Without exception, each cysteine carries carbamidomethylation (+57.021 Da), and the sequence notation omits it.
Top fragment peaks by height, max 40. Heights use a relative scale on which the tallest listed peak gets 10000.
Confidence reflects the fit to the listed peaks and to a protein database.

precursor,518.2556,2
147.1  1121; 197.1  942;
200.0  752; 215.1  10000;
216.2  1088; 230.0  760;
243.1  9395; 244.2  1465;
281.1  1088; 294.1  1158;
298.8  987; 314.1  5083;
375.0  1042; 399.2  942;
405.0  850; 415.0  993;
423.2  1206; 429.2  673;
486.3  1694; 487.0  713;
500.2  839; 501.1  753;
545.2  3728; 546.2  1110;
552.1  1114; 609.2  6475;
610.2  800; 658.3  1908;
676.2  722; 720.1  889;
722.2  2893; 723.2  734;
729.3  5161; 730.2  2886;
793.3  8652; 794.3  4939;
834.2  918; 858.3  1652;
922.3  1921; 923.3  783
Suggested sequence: LEALGEEM[+15.9949]K (99%)
Mods: oxidation on M8
Precursor error: +1.2 ppm
Cleavages seen: 8 of 8
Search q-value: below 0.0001
Protein match: 4Fe-4S binding domain protein (HMPREF0389_01130, D6GSP3)
Position in protein: 351-359
Taxon: Filifactor alocis
Observed mass: 1034.497 Da
Stretches of unproven order: none
Interpreted peaks:
y1	147.1
y2	294.1
y3	423.2
y4	552.1
y5	609.2
y6	722.2
y7	793.3
y8	922.3
b2	243.1
b3	314.1
y3-H2O	405.0
a2	215.1
a4	399.2
y5 13C	610.2
y6 13C	723.2
y7 13C	794.3
y8 13C	923.3

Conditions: The material is from Filifactor alocis. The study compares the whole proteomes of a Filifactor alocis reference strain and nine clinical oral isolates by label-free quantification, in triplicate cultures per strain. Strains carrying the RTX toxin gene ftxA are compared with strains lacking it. Experimental condition: material: cells; medium: fastidious anaerobe agar; time: 3 days; extract: tryptic digest (PreOmics iST). The protein sample was treated with trypsin for digestion. Instrument: Orbitrap Fusion (fragmentation by HCD). Fragment m/z values are accurate only to about 0.5.